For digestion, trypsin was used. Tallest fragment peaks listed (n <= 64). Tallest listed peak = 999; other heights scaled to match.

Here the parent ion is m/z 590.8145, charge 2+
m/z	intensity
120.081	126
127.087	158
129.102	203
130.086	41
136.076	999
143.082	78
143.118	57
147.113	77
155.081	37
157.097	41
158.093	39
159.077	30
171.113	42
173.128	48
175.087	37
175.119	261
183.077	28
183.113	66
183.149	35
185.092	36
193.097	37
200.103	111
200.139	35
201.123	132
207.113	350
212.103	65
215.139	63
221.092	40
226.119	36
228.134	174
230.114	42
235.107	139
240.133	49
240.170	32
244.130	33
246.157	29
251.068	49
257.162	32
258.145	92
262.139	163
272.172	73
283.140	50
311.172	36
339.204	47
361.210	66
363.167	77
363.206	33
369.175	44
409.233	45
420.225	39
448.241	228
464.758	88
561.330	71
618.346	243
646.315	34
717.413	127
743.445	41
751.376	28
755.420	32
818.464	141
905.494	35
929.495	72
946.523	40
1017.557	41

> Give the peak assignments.
y1-H2O 129.102, y1-NH3 130.086, Imm-Y 136.076, GI-CO internal 143.118, y1 147.113, VG internal 157.097, GI internal 171.113, TV-CO internal 173.128, TV-H2O internal 183.113, AQ internal 200.103, TV internal 201.123, a2 207.113, QT-H2O internal 212.103, QT internal 230.114, b2 235.107, TVG-H2O internal 240.133, y2-H2O 244.130, TVG internal 258.145, y2 262.139, y3 361.210, b3 363.167, y4 448.241, y9-H2O 2+ 464.758, y5 561.330, y6 618.346, y7 717.413, y8 818.464, y9-NH3 929.495, y9 946.523, y10 1017.557

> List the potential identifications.
YAQTVGISVDK, probability 0.99

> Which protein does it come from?
Ribosomal protein rpl13 (PTSG_04459, F2U8M2, Salpingoeca rosetta), residues 97 to 107.

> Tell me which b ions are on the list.
b2 and b3.

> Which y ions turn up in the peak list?
y1, y2, y3, y4, y5, y6, y7, y8, y9 and y10.

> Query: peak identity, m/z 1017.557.
For m/z 1017.557, the assignment is y10: the last 10 residues (AQTVGISVDK), charge 1+.